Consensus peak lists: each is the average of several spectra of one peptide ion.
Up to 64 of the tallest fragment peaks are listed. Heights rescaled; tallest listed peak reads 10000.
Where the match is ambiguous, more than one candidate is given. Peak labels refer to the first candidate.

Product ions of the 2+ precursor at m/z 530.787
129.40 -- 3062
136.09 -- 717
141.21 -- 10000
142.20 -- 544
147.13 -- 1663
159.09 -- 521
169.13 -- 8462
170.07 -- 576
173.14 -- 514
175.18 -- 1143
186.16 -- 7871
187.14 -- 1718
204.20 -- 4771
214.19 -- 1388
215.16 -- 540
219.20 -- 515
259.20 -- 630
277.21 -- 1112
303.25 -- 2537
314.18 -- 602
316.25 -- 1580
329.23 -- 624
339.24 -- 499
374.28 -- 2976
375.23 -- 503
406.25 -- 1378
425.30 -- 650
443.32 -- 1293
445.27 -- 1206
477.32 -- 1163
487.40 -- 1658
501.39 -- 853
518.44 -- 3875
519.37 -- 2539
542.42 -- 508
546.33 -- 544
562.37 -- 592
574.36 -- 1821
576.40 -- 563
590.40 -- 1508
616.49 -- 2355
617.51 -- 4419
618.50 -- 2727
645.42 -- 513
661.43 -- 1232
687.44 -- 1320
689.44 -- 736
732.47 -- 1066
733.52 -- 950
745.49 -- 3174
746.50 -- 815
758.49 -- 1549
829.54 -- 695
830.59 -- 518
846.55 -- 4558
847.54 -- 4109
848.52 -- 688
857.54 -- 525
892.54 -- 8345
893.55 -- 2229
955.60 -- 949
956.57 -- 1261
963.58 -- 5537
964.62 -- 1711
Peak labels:
147.13	y1
204.20	y2
303.25	y3
374.28	y4
487.40	y5
616.49	y6
745.49	y7
892.54	y8
963.58	y9
169.13	b2
316.25	b3
445.27	b4
574.36	b5
687.44	b6
758.49	b7
857.54	b8
186.16	y2-18
141.21	a2
546.33	a5
829.54	a8
375.23	y4 13C
746.50	y7 13C
893.55	y8 13C
964.62	y9 13C
Assignment: PAFEEIAVGK
Match confidence: secure, 99%
Theoretical neutral mass: 1059.5601 Da
Order not fixed by the main ion series: none

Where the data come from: The biological material was derived from Zea mays. The fragments were produced by HCD. Fragment tolerance: 0.5 m/z.